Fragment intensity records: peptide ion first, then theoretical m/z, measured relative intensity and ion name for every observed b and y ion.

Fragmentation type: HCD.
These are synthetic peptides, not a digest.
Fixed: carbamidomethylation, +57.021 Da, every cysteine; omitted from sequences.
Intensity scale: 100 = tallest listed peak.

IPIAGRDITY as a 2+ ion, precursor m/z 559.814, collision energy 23
BEGIN PEAKS
    182.081 / 6 = y_1
    211.144 / 13 = b_2
    283.129 / 7 = y_2
    324.228 / 5 = b_3
    362.211 / 1 = b_7++
    395.265 / 4 = b_4
    396.213 / 1 = y_3
    418.753 / 2 = b_8++
    454.745 / 5 = y_8++
    469.277 / 14 = b_9++
    503.272 / 100 = y_9++
    667.341 / 1 = y_5
    723.415 / 2 = b_7
    724.362 / 9 = y_6
    795.400 / 20 = y_7
    836.499 / 6 = b_8
    908.484 / 22 = y_8
    937.547 / 6 = b_9
    1005.536 / 12 = y_9
END PEAKS

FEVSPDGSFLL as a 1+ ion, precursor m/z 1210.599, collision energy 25
BEGIN PEAKS
    277.118 / 3 = b_2
    376.187 / 4 = b_3
    463.219 / 7 = b_4
    675.298 / 6 = b_6
    732.320 / 7 = b_7
    748.388 / 100 = y_7
    819.352 / 19 = b_8
    835.420 / 40 = y_8
    934.488 / 8 = y_9
    966.420 / 31 = b_9
    1079.504 / 43 = b_10
END PEAKS

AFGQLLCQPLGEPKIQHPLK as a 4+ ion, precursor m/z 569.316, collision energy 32
BEGIN PEAKS
    147.113 / 6 = y_1
    219.113 / 16 = b_2
    260.197 / 3 = y_2
    276.134 / 3 = b_3
    357.250 / 26 = y_3
    368.229 / 1 = y_6++
    404.193 / 11 = b_4
    452.938 / 12 = y_12+++
    480.803 / 27 = y_8++
    494.309 / 4 = y_4
    517.277 / 22 = b_5
    548.968 / 3 = y_14+++
    573.835 / 23 = y_10++
    622.367 / 6 = y_5
    624.357 / 1 = y_16+++
    630.361 / 26 = b_6
    630.377 / 26 = y_11++
    678.904 / 100 = y_12++
    735.451 / 11 = y_6
    742.933 / 4 = y_13++
    790.392 / 5 = b_7
    822.948 / 15 = y_14++
    879.490 / 7 = y_15++
    918.450 / 4 = b_8
    936.032 / 4 = y_16++
    960.599 / 24 = y_8
    1089.641 / 1 = y_9
    1146.663 / 8 = y_10
    1259.747 / 1 = y_11
    1356.800 / 3 = y_12
END PEAKS

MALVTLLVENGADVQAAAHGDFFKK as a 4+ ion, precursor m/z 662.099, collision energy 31
BEGIN PEAKS
    147.113 / 12 = y_1
    203.085 / 36 = b_2
    275.208 / 9 = y_2
    316.169 / 35 = b_3
    317.168 / 5 = y_8+++
    415.237 / 13 = b_4
    422.276 / 5 = y_3
    439.730 / 4 = y_7++
    475.248 / 2 = y_8++
    510.767 / 6 = y_9++
    516.285 / 16 = b_5
    521.263 / 3 = y_15+++
    546.285 / 13 = y_10++
    559.278 / 3 = y_16+++
    569.345 / 16 = y_4
    602.292 / 9 = y_17+++
    610.315 / 21 = y_11++
    629.369 / 58 = b_6
    635.315 / 4 = y_18+++
    659.849 / 31 = y_12++
    684.372 / 2 = y_5
    717.362 / 53 = y_13++
    741.393 / 17 = y_6
    742.453 / 46 = b_7
    752.881 / 25 = y_14++
    777.409 / 3 = y_22+++
    781.392 / 79 = y_15++
    838.413 / 100 = y_16++
    841.522 / 10 = b_8
    878.452 / 18 = y_7
    902.934 / 78 = y_17++
    949.489 / 17 = y_8
    952.469 / 37 = y_18++
    1009.010 / 12 = y_19++
    1020.526 / 16 = y_9
    1065.553 / 4 = y_20++
    1091.563 / 17 = y_10
    1219.622 / 12 = y_11
    1318.690 / 4 = y_12
    1433.717 / 3 = y_13
END PEAKS

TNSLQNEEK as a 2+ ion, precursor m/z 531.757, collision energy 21
BEGIN PEAKS
    147.113 / 11 = y_1
    216.098 / 63 = b_2
    276.155 / 10 = y_2
    303.130 / 15 = b_3
    405.198 / 6 = y_3
    416.214 / 7 = b_4
    424.211 / 7 = y_7++
    481.233 / 14 = y_8++
    519.241 / 23 = y_4
    544.273 / 6 = b_5
    647.299 / 43 = y_5
    760.384 / 20 = y_6
    847.416 / 100 = y_7
    961.458 / 5 = y_8
END PEAKS

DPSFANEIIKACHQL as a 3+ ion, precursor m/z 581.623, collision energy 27
BEGIN PEAKS
    132.102 / 78 = y_1
    213.087 / 47 = b_2
    260.160 / 10 = y_2
    300.119 / 31 = b_3
    378.695 / 8 = y_6++
    397.219 / 10 = y_3
    491.779 / 8 = y_8++
    556.300 / 7 = y_9++
    613.322 / 31 = y_10++
    628.287 / 12 = y_5
    648.840 / 100 = y_11++
    722.374 / 54 = y_12++
    742.354 / 7 = b_13++
    756.382 / 23 = y_6
    765.890 / 90 = y_13++
    869.466 / 18 = y_7
END PEAKS